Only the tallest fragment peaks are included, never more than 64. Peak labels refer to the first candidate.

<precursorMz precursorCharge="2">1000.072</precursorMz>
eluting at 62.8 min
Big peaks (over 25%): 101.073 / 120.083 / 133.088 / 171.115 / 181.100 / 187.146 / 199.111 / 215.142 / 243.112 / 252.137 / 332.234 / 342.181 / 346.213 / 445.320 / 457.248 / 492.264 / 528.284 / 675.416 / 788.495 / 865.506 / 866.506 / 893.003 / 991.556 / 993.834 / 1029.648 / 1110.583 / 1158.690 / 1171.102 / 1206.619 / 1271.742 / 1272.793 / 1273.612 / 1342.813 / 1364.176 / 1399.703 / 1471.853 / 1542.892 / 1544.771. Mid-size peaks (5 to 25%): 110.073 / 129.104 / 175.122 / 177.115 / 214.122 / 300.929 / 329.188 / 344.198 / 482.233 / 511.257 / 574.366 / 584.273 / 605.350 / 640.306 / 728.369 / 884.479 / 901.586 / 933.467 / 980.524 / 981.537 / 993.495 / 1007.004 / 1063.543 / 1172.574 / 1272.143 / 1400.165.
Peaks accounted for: 332.234 y3, 445.320 y4, 574.366 y5, 675.416 y6, 788.495 y7, 901.586 y8, 1029.648 y9, 1158.690 y10, 1342.813 y12, 1471.853 y13, 1542.892 y14, 893.003 y16^2, 215.142 b2, 329.188 b3, 457.248 b4, 528.284 b5, 728.369 b7, 129.104 y1-H2O, 884.479 y16-NH3^2, 511.257 b5-NH3, 640.306 b6-NH3, 187.146 a2, 991.556 p-NH3^2, 101.073 immonium Q
Proposed sequence: TLNQAEALEQILTELGKK
How sure: secure, 99%
Modifications: none | Calculated monoisotopic mass: 1998.0997 Da | Bonds covered: 14 of 17 | Protein match: Adenylate kinase (adk, A0AAW9JXV1) | Species: Carnobacterium maltaromaticum | Order not fixed by the main ion series: T1-L2, G16-K18

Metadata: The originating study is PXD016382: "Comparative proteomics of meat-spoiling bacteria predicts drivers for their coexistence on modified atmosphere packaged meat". Sample conditions: material: bacterial cells; medium: meat simulation medium; time: exponential growth phase. Protease for the digest: trypsin. Tandem mass spectra were obtained on Q Exactive HF-X by means of HCD fragmentation.